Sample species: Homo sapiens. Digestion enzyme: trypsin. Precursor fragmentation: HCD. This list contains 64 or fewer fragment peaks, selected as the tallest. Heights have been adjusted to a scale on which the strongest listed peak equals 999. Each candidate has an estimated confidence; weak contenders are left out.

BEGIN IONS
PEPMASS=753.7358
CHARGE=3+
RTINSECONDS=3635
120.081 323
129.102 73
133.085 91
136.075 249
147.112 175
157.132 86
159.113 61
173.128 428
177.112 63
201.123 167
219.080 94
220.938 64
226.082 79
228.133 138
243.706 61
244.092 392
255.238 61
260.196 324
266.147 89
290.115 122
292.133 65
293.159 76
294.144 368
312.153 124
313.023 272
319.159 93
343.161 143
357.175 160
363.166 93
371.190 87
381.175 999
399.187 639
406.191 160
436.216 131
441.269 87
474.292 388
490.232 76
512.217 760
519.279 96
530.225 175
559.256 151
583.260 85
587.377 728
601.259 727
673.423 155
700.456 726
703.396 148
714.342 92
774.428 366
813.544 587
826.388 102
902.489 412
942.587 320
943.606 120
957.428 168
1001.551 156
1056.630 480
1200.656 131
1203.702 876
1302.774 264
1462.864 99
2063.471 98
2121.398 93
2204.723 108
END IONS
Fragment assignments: y1 at 147.112 | y2 at 260.196 | y4 at 474.292 | y5 at 587.377 | y6 at 700.456 | y7 at 813.544 | y8 at 942.587 | y9 at 1056.630 | y10 at 1203.702 | y11 at 1302.774 | b3 at 312.153 | b4 at 399.187 | b5 at 530.225 | b6 at 601.259 | b7 at 714.342 | b9 at 957.428 | y1-H2O at 129.102 | b3-H2O at 294.144 | b4-H2O at 381.175 | b5-H2O at 512.217 | b6-H2O at 583.260 | a4 at 371.190 | internal TV-CO at 173.128 | internal TV at 201.123 | internal SM at 219.080 | internal NE-H2O at 226.082 | internal IN at 228.133 | internal NE at 244.092 | internal SMA at 290.115 | internal NEV at 343.161 | internal INE at 357.175 | internal ILDV at 441.269 | immonium F at 120.081
Best match: [Gln->pyro-Glu]-QTVSMAINEVFNELILDVLK [confident]
Theoretical neutral mass: 2258.1868 Da | Precursor mass error: -0.6 ppm | Matched intensity: 74% | Bonds covered: 15 of 19 | Protein match: Switch-associated protein 70 (SWAP70, Q9UH65) | Organism: Homo sapiens | Measured neutral mass: 2258.186 Da